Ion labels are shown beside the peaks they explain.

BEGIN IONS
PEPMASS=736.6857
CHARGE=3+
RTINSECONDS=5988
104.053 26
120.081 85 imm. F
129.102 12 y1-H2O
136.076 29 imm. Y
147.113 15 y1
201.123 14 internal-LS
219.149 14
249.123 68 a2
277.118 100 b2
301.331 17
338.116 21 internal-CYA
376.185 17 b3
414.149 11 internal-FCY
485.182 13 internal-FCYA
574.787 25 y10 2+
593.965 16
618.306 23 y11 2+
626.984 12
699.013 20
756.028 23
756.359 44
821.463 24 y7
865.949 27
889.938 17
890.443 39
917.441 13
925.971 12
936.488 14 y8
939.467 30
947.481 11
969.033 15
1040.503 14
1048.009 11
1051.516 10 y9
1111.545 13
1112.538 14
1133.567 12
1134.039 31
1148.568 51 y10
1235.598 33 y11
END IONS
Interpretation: FEVFCYALSPDDGTNFRVK - 90%
Molecular formula: C101H146N24O30S
Share of listed intensity explained: 57%
Cleavages seen: 8 of 18
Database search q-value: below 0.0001
Stretches of unproven order: F1-E2, F4-L8, G13-V18

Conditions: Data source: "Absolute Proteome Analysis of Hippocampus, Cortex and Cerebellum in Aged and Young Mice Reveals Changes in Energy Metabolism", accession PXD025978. Derived from Mus musculus. Sample details: strain: C57BL/10J; extract: SDS lysate, MED FASP LysC and trypsin digest. Protein digestion was performed with trypsin. How were the spectra acquired? On Q Exactive HF, using HCD.